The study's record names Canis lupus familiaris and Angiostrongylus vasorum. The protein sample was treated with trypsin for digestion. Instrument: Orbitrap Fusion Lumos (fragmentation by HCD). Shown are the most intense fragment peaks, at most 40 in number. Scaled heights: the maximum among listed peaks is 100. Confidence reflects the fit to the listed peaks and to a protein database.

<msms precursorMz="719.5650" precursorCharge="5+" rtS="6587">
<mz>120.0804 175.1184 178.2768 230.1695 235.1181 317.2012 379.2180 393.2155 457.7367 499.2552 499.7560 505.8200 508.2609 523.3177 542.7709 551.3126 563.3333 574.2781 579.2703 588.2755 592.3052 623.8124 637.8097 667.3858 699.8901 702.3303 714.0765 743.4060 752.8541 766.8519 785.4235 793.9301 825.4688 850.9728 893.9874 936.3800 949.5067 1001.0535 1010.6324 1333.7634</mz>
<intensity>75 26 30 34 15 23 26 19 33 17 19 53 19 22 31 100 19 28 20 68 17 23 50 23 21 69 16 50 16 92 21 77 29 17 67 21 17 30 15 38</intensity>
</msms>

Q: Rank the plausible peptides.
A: (+229.16)-SPHPHETC(+57.02)VEEFQSLTSC(+57.02)LDFK(+229.16)AFLR
Estimated confidence: 99%

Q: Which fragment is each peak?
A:
imm(F)	120.0804
y1+	175.1184
intact tag	230.1695
int(PH)	235.1181
b1+	317.2012
b5++	393.2155
b6++	457.7367
b7-H2O++	499.2552
b7-H2O++ isotope	499.7560
y6++	505.8200
b7++	508.2609
a3+	523.3177
b3+	551.3126
y7++	563.3333
b8-H2O++	579.2703
b8++	588.2755
b9++	637.8097
y9++	699.8901
b10++	702.3303
y10++	743.4060
b11++	766.8519
b5+	785.4235
y11++	793.9301
y13++	893.9874
y14-NH3++	949.5067
y6+	1010.6324

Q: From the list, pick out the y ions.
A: y1, y6, y7, y9, y10, y11 and y13.

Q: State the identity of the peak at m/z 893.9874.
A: m/z 893.9874 corresponds to y13++, i.e. the last 13 residues (SLTSCLDFKAFLR), charge 2+.